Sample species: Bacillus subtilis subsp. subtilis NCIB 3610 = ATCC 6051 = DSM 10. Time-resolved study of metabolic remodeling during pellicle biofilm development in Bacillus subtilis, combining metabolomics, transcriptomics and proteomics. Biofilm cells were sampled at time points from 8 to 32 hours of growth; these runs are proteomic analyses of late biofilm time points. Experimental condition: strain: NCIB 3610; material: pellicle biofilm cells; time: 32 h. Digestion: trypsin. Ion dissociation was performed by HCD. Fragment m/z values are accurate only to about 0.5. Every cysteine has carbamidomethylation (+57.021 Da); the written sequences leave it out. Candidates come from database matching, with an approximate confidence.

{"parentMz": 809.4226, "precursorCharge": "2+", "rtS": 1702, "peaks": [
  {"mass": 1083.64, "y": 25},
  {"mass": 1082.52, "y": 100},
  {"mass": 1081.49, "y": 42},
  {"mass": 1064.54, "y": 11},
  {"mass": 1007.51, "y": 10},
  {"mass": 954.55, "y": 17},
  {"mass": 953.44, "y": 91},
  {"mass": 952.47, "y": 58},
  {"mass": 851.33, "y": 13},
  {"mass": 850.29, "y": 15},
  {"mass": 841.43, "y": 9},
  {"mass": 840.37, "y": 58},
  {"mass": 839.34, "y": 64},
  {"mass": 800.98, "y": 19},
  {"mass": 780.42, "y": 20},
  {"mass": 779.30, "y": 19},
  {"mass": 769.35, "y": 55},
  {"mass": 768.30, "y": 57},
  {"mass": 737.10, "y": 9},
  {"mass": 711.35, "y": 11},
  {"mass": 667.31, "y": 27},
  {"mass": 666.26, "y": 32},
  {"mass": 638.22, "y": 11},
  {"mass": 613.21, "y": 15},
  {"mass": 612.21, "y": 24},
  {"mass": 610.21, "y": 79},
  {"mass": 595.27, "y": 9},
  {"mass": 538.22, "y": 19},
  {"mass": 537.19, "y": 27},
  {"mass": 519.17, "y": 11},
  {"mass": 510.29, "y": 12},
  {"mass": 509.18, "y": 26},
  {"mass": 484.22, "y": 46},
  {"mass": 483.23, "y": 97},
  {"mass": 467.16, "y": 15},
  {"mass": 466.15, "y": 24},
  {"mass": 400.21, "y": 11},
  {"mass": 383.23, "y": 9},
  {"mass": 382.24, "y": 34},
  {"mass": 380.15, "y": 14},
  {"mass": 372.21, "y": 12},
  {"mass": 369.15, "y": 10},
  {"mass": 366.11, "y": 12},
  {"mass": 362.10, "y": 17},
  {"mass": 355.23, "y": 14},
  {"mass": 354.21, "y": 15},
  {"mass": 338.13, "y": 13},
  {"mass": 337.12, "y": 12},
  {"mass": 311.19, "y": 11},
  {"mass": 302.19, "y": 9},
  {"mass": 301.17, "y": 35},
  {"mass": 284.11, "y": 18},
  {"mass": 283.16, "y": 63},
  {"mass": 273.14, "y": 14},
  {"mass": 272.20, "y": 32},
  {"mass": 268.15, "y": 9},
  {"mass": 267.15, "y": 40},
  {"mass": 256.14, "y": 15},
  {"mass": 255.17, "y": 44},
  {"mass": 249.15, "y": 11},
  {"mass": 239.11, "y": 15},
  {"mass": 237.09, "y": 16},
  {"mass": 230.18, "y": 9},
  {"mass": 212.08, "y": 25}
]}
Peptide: AGATVHELAGVEPNPR
Confidence: 0.98
Modified residues: none | Formula: C69H112N22O23 | Calculated monoisotopic mass: 1616.8271 Da | Error: +2.2 ppm | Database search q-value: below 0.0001 | Protein match: Probable NADH-dependent butanol dehydrogenase 1 (yugJ, O05239) | Protein positions: 58-73 | Taxon: Bacillus subtilis | Residues the ladder does not order: A1-T4, P13-N14, P15-R16
Annotation: y2 272.20; y4 483.23; y5 612.21; y6 711.35; y7 768.30; y8 839.34; y9 952.47; y10 1081.49; y11++ 610.21; b4 301.17; b5 400.21; b6 537.19; b7 666.26; b8 779.30; b9 850.29; y3-NH3 369.15; y4-NH3 466.15; y5-NH3 595.27; b4-H2O 283.16; b5-H2O 382.24; b6-H2O 519.17; a5 372.21; a6 509.18; a7 638.22; b5-H2O isotope 383.23